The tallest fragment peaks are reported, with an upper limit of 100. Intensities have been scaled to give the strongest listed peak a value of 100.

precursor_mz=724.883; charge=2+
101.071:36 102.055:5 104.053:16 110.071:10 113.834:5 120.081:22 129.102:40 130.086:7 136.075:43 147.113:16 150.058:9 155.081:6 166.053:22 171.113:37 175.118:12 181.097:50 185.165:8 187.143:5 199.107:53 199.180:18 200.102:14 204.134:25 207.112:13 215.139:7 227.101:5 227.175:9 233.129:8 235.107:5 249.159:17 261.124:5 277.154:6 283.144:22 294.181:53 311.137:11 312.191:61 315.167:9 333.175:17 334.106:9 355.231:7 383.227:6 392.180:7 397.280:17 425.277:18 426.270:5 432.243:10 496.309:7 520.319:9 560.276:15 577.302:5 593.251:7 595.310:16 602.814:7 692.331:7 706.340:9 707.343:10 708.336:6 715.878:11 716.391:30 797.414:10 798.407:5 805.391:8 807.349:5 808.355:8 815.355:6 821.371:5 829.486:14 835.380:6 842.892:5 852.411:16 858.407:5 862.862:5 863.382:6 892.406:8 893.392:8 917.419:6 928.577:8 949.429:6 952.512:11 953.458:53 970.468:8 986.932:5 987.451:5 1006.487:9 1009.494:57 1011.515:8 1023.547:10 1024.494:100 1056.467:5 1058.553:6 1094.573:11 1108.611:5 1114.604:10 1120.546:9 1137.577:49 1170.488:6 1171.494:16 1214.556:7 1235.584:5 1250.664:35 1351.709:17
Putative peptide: PTLIATQEYVEGK [firm, 99%]
Elemental formula: C65H105N15O22; Calculated monoisotopic mass: 1447.7559 Da; Matched intensity: 59%; Backbone bonds with an ion: 11 of 12; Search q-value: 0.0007; Measured neutral mass: 1447.751 Da; Residues whose order the peaks leave open: Q7-E8
Fragment matches:
m/z 101.071: imm(Q)
m/z 102.055: imm(E)
m/z 129.102: y1-H2O
m/z 130.086: y1-NH3
m/z 136.075: imm(Y)
m/z 147.113: y1
m/z 171.113: a2
m/z 181.097: b2-H2O
m/z 187.143: int. TL-CO
m/z 199.107: b2
m/z 199.180: int. LI-CO
m/z 204.134: y2
m/z 215.139: int. TL
m/z 227.175: int. LI
m/z 294.181: b3-H2O
m/z 312.191: b3
m/z 315.167: y3-H2O
m/z 333.175: y3
m/z 392.180: int. EYV
m/z 397.280: a4
m/z 425.277: b4
m/z 432.243: y4
m/z 496.309: b5
m/z 577.302: y5-H2O
m/z 595.310: y5
m/z 706.340: y6-H2O
m/z 715.878: precursor-H2O++
m/z 835.380: y7-NH3
m/z 852.411: y7
m/z 953.458: y8
m/z 1006.487: y9-H2O
m/z 1024.494: y9
m/z 1120.546: y10-NH3
m/z 1137.577: y10
m/z 1250.664: y11
m/z 1351.709: y12

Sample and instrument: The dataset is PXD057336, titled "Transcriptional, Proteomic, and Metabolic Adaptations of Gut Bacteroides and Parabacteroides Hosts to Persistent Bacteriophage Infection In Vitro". Proteolysis was carried out with trypsin. Instrument = Orbitrap Exploris 480; fragmentation = HCD.